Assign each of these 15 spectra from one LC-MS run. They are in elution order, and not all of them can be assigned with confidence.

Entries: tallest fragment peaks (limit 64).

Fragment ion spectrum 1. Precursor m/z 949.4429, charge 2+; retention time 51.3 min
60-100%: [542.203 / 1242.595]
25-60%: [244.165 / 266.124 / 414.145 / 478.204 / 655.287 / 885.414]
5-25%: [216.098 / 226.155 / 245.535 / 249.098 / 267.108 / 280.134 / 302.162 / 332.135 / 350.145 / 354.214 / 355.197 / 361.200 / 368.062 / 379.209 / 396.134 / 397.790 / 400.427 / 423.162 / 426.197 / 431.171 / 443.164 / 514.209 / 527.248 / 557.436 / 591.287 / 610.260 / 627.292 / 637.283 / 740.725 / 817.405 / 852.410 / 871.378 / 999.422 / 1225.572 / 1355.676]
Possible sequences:
* M(+15.99)EHQIPVNDTSQEQPK at M+1 90%
Monoisotopic mass: 1895.8683 Da
Bonds covered: 5 of 15
Precursor neutral mass: 1896.871 Da (M+1 peak)
Assignments: 216.098 internal-SQ; 226.155 y2-H2O; 244.165 y2; 249.098 internal-EH-H2O; 266.124 internal-HQ; 267.108 internal-EH; 350.145 b3-CH4SO; 354.214 y3-H2O; 355.197 y3-NH3; 379.209 internal-HQI; 396.134 b3-H2O; 414.145 b3; 426.197 internal-PVND; 478.204 b4-CH4SO; 514.209 a4; 527.248 internal-PVNDT; 542.203 b4; 591.287 b5-CH4SO; 627.292 a5; 637.283 b5-H2O; 655.287 b5; 817.405 y7; 1225.572 y11-NH3; 1242.595 y11; 1355.676 y12

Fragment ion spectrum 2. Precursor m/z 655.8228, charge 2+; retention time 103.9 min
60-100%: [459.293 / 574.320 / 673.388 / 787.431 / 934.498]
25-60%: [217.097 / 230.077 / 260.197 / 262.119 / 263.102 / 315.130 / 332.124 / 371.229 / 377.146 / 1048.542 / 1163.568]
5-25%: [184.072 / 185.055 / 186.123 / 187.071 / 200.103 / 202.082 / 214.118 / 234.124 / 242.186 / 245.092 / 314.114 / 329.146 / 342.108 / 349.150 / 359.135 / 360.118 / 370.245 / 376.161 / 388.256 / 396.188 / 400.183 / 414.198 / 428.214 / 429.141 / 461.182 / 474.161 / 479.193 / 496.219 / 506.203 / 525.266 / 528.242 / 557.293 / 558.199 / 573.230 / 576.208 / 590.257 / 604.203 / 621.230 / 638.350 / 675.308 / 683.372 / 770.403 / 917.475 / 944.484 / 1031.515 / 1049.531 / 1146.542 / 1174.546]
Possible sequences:
* FNN(+0.98)FNVDAQLK 98%
Monoisotopic mass: 1309.6303 Da
Bonds covered: 9 of 10
Precursor neutral mass: 1309.631 Da
Assignments: 186.123 internal-NV-CO; 187.071 internal-DA; 200.103 internal-AQ; 202.082 internal-NN(+0.98)-CO; 214.118 internal-NV; 230.077 internal-NN(+0.98); 234.124 a2; 242.186 y2-H2O; 245.092 b2-NH3; 260.197 y2; 262.119 b2; 263.102 internal-N(+0.98)F; 315.130 internal-DAQ; 329.146 internal-NVD; 349.150 a3; 359.135 b3-H2O; 360.118 b3-NH3; 370.245 y3-H2O; 371.229 y3-NH3; 377.146 b3; 388.256 y3; 400.183 internal-NVDA; 414.198 internal-VDAQ; 428.214 internal-DAQL; 459.293 y4; 506.203 b4-H2O; 525.266 y9++; 557.293 y5-NH3; 574.320 y5; 621.230 b5-NH3; 673.388 y6; 770.403 y7-NH3; 787.431 y7; 917.475 y8-NH3; 934.498 y8; 1031.515 y9-H2O; 1049.531 y9; 1163.568 y10

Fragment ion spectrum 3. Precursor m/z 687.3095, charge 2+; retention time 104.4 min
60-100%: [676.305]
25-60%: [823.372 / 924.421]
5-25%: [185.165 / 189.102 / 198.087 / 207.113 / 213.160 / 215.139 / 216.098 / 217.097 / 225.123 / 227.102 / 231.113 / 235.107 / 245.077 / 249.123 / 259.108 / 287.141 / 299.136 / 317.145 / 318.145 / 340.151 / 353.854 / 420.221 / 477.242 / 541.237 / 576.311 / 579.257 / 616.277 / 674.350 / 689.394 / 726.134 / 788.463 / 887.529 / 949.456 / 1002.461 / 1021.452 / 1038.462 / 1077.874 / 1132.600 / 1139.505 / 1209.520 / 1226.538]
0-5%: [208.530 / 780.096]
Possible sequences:
* FSTNTFPSW(+15.99)DR 70%
Precursor neutral mass: 1372.604 Da
Assignments: 198.087 internal-TN-H2O; 207.113 a2; 216.098 internal-TN; 217.097 b2-H2O; 231.113 internal-TF-H2O; 235.107 b2; 249.123 internal-TF; 299.136 internal-TNT-H2O; 317.145 internal-TNT; 318.145 b3-H2O; 579.257 y4; 676.305 y5; 823.372 y6; 924.421 y7; 1038.462 y8; 1139.505 y9; 1209.520 y10-NH3; 1226.538 y10

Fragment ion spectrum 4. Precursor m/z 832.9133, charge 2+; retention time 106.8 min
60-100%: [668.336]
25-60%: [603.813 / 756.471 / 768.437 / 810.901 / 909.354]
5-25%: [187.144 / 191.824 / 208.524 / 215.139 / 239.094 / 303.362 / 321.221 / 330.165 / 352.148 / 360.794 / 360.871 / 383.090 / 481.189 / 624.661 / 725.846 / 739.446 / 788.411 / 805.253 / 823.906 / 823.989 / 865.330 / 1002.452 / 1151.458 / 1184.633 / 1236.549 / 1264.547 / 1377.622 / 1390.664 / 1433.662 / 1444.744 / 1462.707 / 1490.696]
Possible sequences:
* TLDEGQAGDNAGLLLR with a sodium ion in place of a proton (+21.982 Da) (unlocalised) 90%
Precursor neutral mass: 1663.812 Da
Assignments: 187.144 a2; 215.139 b2; 330.165 b3; 481.189 b4; 668.336 y13++; 725.846 y14++; 739.446 y7-NH3; 756.471 y7; 823.906 prec-H2O++; 909.354 b9; 1151.458 b12; 1184.633 y12; 1236.549 a13; 1264.547 b13; 1377.622 b14; 1433.662 y14-NH3; 1462.707 a15; 1490.696 b15

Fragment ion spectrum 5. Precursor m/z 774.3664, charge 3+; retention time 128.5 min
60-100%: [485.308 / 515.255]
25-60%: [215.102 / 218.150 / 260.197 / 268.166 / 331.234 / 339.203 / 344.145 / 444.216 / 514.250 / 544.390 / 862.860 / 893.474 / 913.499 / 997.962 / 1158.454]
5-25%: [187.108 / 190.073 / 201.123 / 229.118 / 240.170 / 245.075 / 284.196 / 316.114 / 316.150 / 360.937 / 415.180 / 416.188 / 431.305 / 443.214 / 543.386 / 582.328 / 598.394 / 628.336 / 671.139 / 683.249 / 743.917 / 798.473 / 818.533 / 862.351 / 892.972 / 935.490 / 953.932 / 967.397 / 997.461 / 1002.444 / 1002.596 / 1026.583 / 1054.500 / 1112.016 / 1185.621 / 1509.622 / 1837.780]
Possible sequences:
* VDISEDENAYHLDAELPGIAK and a sodium ion in place of a proton (+21.982 Da), position not fixed by the fragments 90%
Precursor neutral mass: 2320.077 Da
Assignments: 187.108 a2; 201.123 y2-NH3; 215.102 b2; 218.150 y2; 268.166 internal-LPG; 316.114 internal-DAE; 316.150 internal-DIS; 331.234 y3; 339.203 internal-PGIA; 485.308 y5; 582.328 y11++; 598.394 y6; 798.473 y8; 862.351 b15++; 913.499 y9; 953.932 y17++; 997.461 y18++; 997.962 y18++ isotope; 1026.583 y10; 1158.454 b10

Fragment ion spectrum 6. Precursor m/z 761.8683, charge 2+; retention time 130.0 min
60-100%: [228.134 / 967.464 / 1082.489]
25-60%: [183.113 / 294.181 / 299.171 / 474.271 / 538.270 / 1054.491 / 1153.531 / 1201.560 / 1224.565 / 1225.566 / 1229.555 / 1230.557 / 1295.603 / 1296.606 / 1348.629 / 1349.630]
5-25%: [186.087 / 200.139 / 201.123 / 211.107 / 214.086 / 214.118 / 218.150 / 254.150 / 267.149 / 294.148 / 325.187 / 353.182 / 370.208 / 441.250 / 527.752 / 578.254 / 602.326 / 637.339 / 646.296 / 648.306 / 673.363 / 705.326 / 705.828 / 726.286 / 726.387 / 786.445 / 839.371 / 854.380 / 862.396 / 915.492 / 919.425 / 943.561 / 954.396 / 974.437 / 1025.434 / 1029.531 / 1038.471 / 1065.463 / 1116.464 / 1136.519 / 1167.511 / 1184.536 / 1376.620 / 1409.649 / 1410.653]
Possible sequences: unidentified
Precursor neutral mass: 1521.722 Da

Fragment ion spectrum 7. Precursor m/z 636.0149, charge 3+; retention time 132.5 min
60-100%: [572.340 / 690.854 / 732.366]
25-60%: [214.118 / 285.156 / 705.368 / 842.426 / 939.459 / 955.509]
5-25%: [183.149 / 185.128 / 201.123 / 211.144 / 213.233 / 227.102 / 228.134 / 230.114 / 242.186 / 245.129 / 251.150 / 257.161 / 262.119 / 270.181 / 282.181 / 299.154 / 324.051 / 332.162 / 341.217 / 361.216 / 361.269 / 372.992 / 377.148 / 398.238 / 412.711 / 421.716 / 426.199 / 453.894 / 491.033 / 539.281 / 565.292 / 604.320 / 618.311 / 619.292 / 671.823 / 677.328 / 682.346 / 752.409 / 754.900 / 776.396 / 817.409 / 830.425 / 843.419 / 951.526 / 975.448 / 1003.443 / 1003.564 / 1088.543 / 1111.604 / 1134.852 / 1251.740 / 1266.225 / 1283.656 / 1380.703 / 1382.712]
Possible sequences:
* GGVALKPGDGVIHTW(+15.99)LNR 70%
Precursor neutral mass: 1905.023 Da
Assignments: 214.118 b3; 228.134 internal-GVA; 257.161 a4; 270.181 internal-GVI; 285.156 b4; 341.217 internal-GVAL; 398.238 b5; 412.711 y6-H2O++; 421.716 y6++; 426.199 internal-PGDGV; 539.281 internal-PGDGVI; 604.320 y4; 682.346 y12-NH3++; 690.854 y12++; 705.368 y5; 754.900 y13++; 842.426 y6; 951.526 b11; 955.509 y7; 1111.604 y9; 1283.656 y11; 1380.703 y12

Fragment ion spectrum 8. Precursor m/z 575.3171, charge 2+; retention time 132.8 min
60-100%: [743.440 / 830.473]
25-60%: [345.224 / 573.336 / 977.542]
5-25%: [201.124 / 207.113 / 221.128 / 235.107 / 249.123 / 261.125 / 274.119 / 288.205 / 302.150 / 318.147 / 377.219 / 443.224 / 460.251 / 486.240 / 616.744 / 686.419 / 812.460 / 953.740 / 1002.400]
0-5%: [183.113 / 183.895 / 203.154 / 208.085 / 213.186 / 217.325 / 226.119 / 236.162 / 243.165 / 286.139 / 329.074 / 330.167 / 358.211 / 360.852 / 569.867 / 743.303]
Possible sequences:
* ATFSGIIN(+0.98)GLR 99%
Monoisotopic mass: 1148.6190 Da
Bonds covered: 8 of 10
Precursor neutral mass: 1148.620 Da
Assignments: 207.113 internal-FS-CO; 221.128 internal-TF-CO; 235.107 internal-FS; 249.123 internal-TF; 286.139 internal-IN(+0.98)G; 288.205 y2; 302.150 b3-H2O; 345.224 y3; 443.224 y4-NH3; 460.251 y4; 573.336 y5; 686.419 y6; 743.440 y7; 812.460 y8-H2O; 830.473 y8; 977.542 y9

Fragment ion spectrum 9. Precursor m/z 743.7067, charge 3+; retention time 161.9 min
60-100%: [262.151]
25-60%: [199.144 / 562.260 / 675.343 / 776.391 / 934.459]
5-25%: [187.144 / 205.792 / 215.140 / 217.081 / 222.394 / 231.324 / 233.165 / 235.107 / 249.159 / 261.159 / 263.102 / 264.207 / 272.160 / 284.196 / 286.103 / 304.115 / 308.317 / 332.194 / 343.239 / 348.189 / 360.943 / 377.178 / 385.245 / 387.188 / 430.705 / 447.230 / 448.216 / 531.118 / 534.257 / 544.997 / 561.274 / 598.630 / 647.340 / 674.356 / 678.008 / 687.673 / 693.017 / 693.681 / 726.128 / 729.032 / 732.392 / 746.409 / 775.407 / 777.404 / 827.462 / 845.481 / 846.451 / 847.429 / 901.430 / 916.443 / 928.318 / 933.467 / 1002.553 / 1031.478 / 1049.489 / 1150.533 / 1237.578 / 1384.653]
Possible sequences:
* VVFDTGLLFSTDSATLNAN(+0.98)SR 98%
Monoisotopic mass: 2228.0961 Da
Bonds covered: 14 of 20
Precursor neutral mass: 2228.098 Da
Assignments: 187.144 internal-TL-CO; 199.144 b2; 215.140 internal-TL; 217.081 internal-DT; 233.165 internal-LF-CO; 235.107 internal-FS; 261.159 internal-LF; 262.151 y2; 263.102 internal-FD; 272.160 internal-TGL; 284.196 internal-GLL; 286.103 internal-STD-H2O; 304.115 internal-STD; 377.178 y3; 385.245 internal-TGLL; 387.188 internal-DTGL; 448.216 y4; 562.260 y5; 675.343 y6; 732.392 b7; 776.391 y7; 827.462 b8-H2O; 845.481 b8; 847.429 y8; 916.443 y9-H2O; 934.459 y9; 1031.478 y10-H2O; 1049.489 y10; 1150.533 y11; 1237.578 y12

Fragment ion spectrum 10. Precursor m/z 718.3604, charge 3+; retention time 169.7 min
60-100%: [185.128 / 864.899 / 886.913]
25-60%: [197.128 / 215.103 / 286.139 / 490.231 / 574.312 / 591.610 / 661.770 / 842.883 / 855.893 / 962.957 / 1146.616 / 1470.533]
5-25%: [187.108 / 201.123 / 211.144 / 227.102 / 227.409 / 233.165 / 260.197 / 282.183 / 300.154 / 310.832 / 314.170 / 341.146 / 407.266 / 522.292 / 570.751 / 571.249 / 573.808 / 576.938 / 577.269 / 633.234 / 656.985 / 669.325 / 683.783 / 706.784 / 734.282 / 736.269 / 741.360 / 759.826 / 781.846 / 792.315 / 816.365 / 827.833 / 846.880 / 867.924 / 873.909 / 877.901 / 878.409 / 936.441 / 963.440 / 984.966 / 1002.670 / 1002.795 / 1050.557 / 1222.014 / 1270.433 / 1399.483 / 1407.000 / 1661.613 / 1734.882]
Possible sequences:
* ALPVPGFEGTPGATNAIDFLK with a potassium ion in place of a proton (+37.956 Da); the site is not settled 40%
Precursor neutral mass: 2152.059 Da
Assignments: 185.128 b2; 260.197 y2; 282.183 b3; 300.154 internal-AID; 407.266 y3; 522.292 y4; 573.808 y11++; 656.985 y19+++; 877.901 y17-H2O++; 878.409 y17-NH3++; 886.913 y17++; 936.441 y18++; 984.966 y19++; 1146.616 y11

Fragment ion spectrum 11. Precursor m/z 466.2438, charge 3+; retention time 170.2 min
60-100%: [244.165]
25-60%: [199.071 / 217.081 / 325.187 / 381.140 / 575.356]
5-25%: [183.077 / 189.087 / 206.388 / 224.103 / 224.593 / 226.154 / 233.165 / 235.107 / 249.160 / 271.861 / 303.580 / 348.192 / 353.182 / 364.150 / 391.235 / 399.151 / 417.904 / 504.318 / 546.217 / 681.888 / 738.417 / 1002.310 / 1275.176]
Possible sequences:
* (-18.01)-EASEFLYALFPK 70%
Precursor neutral mass: 1395.710 Da
Assignments: 183.077 b2; 189.087 internal-SE-CO; 199.071 internal-SE-H2O; 217.081 internal-SE; 226.154 y2-H2O; 235.107 internal-YA; 244.165 y2; 348.192 internal-LYA; 364.150 internal-SEF; 381.140 b4-H2O; 391.235 y3; 399.151 b4; 504.318 y4; 546.217 b5; 575.356 y5; 738.417 y6

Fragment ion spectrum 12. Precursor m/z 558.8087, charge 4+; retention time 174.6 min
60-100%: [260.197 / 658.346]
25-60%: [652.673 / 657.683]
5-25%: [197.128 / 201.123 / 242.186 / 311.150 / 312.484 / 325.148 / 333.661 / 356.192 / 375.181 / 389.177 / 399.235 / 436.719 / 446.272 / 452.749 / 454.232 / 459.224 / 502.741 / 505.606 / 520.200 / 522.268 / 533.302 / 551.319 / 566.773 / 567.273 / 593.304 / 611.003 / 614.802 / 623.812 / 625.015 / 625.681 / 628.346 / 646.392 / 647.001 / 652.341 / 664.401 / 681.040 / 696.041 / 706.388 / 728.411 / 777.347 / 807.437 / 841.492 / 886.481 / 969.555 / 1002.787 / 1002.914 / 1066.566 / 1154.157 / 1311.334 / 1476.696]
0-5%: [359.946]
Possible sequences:
* RIEPEQLNQLLRPVFDLK + an aluminium ion in place of three protons (+23.958 Da) (site open) 40%
Precursor neutral mass: 2231.206 Da
Assignments: 242.186 y2-H2O; 260.197 y2; 325.148 b5++; 356.192 internal-QLN; 389.177 b6++; 399.235 b3; 459.224 internal-PVFD; 502.741 b8++; 505.606 b12+++; 566.773 b9++; 614.802 b10-NH3++; 658.346 b16+++; 696.041 b17+++; 777.347 b6

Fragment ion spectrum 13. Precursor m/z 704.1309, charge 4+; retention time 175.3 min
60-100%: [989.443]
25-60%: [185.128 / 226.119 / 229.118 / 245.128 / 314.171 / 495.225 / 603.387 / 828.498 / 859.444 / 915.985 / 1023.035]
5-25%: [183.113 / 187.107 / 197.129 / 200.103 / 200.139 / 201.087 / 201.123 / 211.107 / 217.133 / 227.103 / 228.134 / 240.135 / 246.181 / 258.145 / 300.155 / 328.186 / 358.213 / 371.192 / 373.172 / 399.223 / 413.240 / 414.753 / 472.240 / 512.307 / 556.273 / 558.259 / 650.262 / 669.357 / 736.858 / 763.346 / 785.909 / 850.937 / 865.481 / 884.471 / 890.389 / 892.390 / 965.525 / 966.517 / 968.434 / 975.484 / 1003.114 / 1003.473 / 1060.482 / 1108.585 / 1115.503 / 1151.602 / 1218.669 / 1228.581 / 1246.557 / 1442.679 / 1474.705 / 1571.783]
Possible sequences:
* LAEVVSGIDVIFGGHTHD(-18.01)GVPQPFIVK 65%
* LAEVVSGIDVIFGGHT(-18.01)HDGVPQPFIVK 15%
The site of the modification is ambiguous.
Precursor neutral mass: 2812.494 Da
Assignments (best match): 185.128 b2; 240.135 internal-SGI-H2O; 246.181 y2; 258.145 internal-SGI; 300.155 internal-AEV; 314.171 b3; 328.186 internal-EVV; 358.213 internal-PFI; 373.172 internal-SGID; 399.223 internal-AEVV; 413.240 b4; 414.753 y7++; 512.307 b5; 603.387 y5; 785.909 y15++; 828.498 y7; 850.937 y16-NH3++; 859.444 y16++; 884.471 b9; 915.985 y17++; 965.525 y18++; 1023.035 y19++; 1151.602 y22++; 1218.669 y11

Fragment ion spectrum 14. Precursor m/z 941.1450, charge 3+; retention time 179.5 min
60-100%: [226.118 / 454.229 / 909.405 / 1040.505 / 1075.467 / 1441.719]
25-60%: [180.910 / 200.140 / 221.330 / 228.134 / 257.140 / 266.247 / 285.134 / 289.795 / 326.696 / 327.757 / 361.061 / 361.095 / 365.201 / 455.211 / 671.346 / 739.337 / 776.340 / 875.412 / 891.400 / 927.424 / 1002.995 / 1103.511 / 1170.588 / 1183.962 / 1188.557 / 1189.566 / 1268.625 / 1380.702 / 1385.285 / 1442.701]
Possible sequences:
* HFPELDSTILNLPGAIDLVN(+0.98)ENAAEK 45%
* HFPELDSTILNLPGAIDLVNEN(+0.98)AAEK 40%
The site of the modification is ambiguous.
Precursor neutral mass: 2820.413 Da
Assignments (best match): 226.118 internal-PGA; 257.140 a2; 285.134 b2; 454.229 internal-PGAID; 455.211 b8-H2O++; 739.337 b6; 776.340 y7; 875.412 y8; 909.405 b8-H2O; 927.424 b8; 1040.505 b9; 1103.511 y10; 1380.702 b12; 1441.719 y14

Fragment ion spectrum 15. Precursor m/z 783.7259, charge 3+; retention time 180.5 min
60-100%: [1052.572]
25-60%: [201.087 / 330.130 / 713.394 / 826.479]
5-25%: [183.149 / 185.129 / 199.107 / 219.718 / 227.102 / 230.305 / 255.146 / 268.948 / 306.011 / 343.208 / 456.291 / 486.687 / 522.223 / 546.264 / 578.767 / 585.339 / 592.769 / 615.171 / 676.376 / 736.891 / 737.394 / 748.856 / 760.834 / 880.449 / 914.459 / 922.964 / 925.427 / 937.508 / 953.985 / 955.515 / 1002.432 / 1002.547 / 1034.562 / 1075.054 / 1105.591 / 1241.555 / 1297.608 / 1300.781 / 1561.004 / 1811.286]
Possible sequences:
* AEELFTADGVLLPELQELAPR and a calcium ion in place of two protons (+37.947 Da), position not fixed by the fragments 90%
Precursor neutral mass: 2348.156 Da
Assignments: 185.129 internal-LA; 199.107 internal-PE-CO; 201.087 b2; 227.102 internal-PE; 255.146 y2-NH3; 330.130 b3; 343.208 y3; 456.291 y4; 585.339 y5; 713.394 y6; 826.479 y7; 880.449 y16++; 937.508 y8-H2O; 953.985 y17++; 955.515 y8; 1034.562 y9-H2O; 1052.572 y9; 1075.054 y19++; 1297.608 b12

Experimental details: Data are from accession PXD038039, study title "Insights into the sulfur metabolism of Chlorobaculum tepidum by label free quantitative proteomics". Species sampled: Chlorobaculum tepidum TLS. The sample: material: whole cell lysate; time: 40 hours post incubation. Proteolytic enzyme: trypsin. Fragmented using HCD.